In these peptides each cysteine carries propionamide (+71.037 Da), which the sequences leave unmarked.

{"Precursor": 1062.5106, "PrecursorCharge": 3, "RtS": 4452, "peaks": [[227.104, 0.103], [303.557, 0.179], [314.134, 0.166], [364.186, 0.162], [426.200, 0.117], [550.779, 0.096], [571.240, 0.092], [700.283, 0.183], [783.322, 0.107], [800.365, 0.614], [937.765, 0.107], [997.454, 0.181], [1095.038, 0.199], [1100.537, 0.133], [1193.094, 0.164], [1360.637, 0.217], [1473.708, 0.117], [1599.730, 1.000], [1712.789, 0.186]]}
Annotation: nothing assigned
Best hit: not identified
Observed mass: 3184.510 Da

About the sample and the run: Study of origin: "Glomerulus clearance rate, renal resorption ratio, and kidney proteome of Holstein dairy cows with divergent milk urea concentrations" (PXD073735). The sample analysed here came from Bos taurus. Conditions of this sample: strain: German Holstein; material: kidney cortex and medulla; medium: total mixed ration, 15% crude protein. Enzymatic digestion was performed using trypsin. Instrument | Q Exactive HF.